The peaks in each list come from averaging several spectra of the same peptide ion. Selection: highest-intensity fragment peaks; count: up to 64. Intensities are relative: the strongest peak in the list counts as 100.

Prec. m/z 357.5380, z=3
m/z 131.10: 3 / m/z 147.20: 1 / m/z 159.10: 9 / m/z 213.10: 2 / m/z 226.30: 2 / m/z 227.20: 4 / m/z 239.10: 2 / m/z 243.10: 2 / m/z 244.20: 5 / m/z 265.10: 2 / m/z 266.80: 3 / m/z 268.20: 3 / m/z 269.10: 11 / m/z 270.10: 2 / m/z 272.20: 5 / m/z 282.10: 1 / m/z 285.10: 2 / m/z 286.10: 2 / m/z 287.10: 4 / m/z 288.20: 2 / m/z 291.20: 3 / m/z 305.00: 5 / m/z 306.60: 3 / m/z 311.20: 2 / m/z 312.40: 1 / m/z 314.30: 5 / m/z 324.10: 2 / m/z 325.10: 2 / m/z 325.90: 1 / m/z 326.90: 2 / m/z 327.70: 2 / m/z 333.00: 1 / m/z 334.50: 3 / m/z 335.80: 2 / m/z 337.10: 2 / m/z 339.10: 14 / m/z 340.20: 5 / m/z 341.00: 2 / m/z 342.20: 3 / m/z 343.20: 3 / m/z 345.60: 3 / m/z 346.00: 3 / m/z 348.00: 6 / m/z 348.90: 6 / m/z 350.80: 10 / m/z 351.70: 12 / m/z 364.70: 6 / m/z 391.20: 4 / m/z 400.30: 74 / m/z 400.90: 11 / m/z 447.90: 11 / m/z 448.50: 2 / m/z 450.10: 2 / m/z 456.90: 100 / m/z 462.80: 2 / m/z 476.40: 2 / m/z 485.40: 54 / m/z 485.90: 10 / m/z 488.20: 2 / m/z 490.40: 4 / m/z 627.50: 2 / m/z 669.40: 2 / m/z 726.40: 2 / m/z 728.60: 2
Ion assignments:
y4 490.40
y5^2 314.30
y7^2 400.30
y8^2 456.90
y9^2 485.40
b2 159.10
b3 272.20
b6^2 291.20
y2-17 227.20
y8-18^2 447.90
a2 131.10
prec-18^3 351.70
Peptide matches:
1) TGIATHFVPK	very high
Mods: none
Backbone bonds with an ion: 5 of 9
Protein: Small ribosomal subunit protein mS47 (snr1, O74802)
Protein's organism: Schizosaccharomyces pombe
Order taken from the database: A4-T5, F7-K10

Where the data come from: The sample comes from Schizosaccharomyces pombe. Fragment ions were generated by CID. Fragment tolerance: 0.5 m/z.